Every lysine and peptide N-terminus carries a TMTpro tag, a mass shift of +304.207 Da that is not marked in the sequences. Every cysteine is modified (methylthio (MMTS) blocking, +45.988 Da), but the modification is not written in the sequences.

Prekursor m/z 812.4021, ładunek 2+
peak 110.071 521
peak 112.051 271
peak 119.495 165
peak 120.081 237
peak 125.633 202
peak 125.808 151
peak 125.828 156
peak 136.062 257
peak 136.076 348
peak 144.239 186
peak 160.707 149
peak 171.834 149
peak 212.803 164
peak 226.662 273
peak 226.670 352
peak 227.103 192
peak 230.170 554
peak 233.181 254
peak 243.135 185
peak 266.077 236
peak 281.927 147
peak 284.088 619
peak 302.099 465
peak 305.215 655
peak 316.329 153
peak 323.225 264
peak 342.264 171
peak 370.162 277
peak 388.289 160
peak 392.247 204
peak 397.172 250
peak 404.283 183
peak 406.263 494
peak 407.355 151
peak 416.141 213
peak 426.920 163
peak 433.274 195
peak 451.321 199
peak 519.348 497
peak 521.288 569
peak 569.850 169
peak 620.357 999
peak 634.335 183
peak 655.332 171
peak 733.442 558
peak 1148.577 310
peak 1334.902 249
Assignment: TDVIQGDDVADAT, 0.50
Ion assignments: whole tag at 305.215 | b1+ at 406.263 | internal QGDD at 416.141 | b2+ at 521.288 | b3+ at 620.357 | b4+ at 733.442 | b8+ at 1148.577

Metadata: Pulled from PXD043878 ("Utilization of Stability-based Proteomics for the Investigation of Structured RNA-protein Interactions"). Sample species: Homo sapiens. The sample: strain: LNCaP; material: nuclear lysate. The digestion used trypsin. Fragmentation was carried out by HCD, with Orbitrap Exploris 480 as the instrument.